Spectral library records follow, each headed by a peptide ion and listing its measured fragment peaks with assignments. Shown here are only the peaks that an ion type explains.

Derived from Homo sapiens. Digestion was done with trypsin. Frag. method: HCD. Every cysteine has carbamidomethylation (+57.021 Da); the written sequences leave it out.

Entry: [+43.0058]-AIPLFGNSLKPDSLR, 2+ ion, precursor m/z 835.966
115.051   4 b1
120.081   17 imm(F)
175.119   18 y1
183.149   38 internal IP-CO
200.140   14 a2
211.144   40 internal IP
228.134   21 b2
242.186   44 internal LK
325.186   16 b3
358.211   12 y3-NH3
375.235   26 y3
415.236   4 internal PLFG
438.270   4 b4
543.799   5 y10(2+)
587.314   47 y5
617.333   35 y11(2+)
673.869   9 y12(2+)
713.393   6 y13-H2O(2+)
713.889   15 y13-NH3(2+)
715.411   17 y6
722.401   100 y13(2+)
778.945   6 y14(2+)
779.447   6 y14(2+)+i
828.495   10 y7
915.525   12 y8
1029.569   11 y9
1086.589   43 y10
1216.628   5 y11-NH3
1233.661   32 y11
1346.744   10 y12
1426.770   4 y13-NH3
1443.795   48 y13
Assignment confidence: very strong, 99%

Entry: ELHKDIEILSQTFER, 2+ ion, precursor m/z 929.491
101.072   4 imm(Q)
110.072   100 imm(H)
120.081   8 imm(F)
175.119   26 y1
201.124   4 internal LS
215.139   9 a2
216.098   4 internal SQ
244.129   4 internal KD
251.150   11 internal LH
266.161   35 internal HK
287.133   4 y2-NH3
358.163   3 internal DIE
362.182   38 b3-H2O
380.193   52 b3
381.191   17 internal HKD
434.205   4 y3-NH3
451.231   5 y3
490.279   12 b4-H2O
508.292   8 b4
552.277   8 y4
605.305   20 b5-H2O
623.315   16 b5
680.337   6 y5
718.389   5 b6-H2O
736.402   10 b6
739.897   6 y12(2+)
767.369   26 y6
808.426   16 y13(2+)
847.437   6 b7-H2O
865.449   6 b7
880.453   32 y7
920.485   7 parent-H2O(2+)
993.538   32 y8
1104.570   4 y9-H2O
1122.580   44 y9
1235.666   38 y10
1333.671   7 y11-NH3
1350.691   70 y11
1478.786   38 y12
Assignment confidence: very strong, 99%

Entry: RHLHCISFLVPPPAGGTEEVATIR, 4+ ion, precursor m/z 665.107
110.072   5 imm(H)
120.081   11 imm(F)
175.119   12 y1
195.113   6 internal PP
266.150   5 internal PPA
344.157   7 b5-NH3(2+)
352.674   13 b5(2+)
363.203   16 internal PPPA
389.251   10 y3
409.217   12 b6(2+)
420.224   8 internal PPPAG
443.727   38 b7-H2O(2+)
452.732   29 b7(2+)
460.288   23 y4
477.245   7 internal PPPAGG
517.261   54 b8-H2O(2+)
526.266   60 b8(2+)
544.313   7 b4
559.357   21 y5
582.808   100 b9(2+)
591.810   5 y12-H2O(2+)
600.815   11 y12(2+)
632.342   57 b10(2+)
640.337   12 y13-H2O(2+)
649.341   43 y13(2+)
680.866   6 b11(2+)
688.399   26 y6
688.862   14 y14-H2O(2+)
697.867   34 y14(2+)
918.491   6 y8
975.509   10 y9
1014.525   6 y10-H2O
1032.531   32 y10
1051.526   10 b8
1103.569   20 y11
1164.611   13 b9
1200.623   47 y12
1235.683   14 a10
1263.677   27 b10
1297.677   14 y13
Assignment confidence: very strong, 99%